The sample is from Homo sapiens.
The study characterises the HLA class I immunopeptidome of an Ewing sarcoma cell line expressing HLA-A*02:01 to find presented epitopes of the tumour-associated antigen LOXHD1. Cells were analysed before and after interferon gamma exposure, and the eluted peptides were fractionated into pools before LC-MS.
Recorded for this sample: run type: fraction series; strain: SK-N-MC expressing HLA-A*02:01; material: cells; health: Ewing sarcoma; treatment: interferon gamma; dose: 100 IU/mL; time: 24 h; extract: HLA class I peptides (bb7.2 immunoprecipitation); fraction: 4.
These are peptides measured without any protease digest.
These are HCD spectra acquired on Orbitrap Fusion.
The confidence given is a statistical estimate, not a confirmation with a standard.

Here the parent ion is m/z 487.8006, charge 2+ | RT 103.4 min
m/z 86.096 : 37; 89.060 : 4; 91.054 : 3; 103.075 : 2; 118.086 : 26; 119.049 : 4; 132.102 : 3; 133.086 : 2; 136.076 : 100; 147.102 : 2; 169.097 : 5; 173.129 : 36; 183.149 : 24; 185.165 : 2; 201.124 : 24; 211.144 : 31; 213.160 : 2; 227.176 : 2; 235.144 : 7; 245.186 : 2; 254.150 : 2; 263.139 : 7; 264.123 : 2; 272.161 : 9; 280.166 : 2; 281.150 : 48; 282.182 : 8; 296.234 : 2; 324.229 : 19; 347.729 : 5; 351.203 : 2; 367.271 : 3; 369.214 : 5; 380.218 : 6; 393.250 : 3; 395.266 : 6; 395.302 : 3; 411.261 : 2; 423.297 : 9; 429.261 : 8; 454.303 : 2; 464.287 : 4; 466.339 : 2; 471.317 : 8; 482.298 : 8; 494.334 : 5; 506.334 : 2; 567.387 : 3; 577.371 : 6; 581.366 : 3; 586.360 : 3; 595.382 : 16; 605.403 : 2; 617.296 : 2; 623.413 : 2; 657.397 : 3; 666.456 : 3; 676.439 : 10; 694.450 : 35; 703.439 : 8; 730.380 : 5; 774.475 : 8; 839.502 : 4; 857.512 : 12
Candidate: SLAPIIVYV (confidence 0.99)
Elemental formula: C48H79N9O12
Monoisotopic mass: 973.5848 Da
Explained intensity: 85%
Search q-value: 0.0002
Protein's organism: Homo sapiens
Peak labels:
m/z 136.076: imm. Y
m/z 281.150: y2
m/z 86.096: imm. L/I
m/z 173.129: a2
m/z 694.450: b7
m/z 211.144: int(PI)
m/z 118.086: y1
m/z 201.124: b2
m/z 183.149: int(PI-CO)
m/z 324.229: int(PII)
m/z 595.382: b6
m/z 857.512: b8
m/z 676.439: b7-H2O
m/z 423.297: int(PIIV)
m/z 272.161: b3
m/z 282.182: int(LAP)
m/z 482.298: b5
m/z 703.439: y6
m/z 774.475: y7
m/z 263.139: y2-H2O
m/z 395.266: int(LAPI)
m/z 577.371: b6-H2O
m/z 380.218: y3
m/z 369.214: b4
m/z 169.097: int(AP)
m/z 839.502: b8-H2O
m/z 464.287: b5-H2O
m/z 586.360: int(PIIVY)
m/z 567.387: a6
m/z 666.456: a7
m/z 454.303: a5
m/z 351.203: b4-H2O
m/z 213.160: int(IV)
m/z 254.150: b3-H2O
m/z 227.176: int(II)
m/z 185.165: int(IV-CO)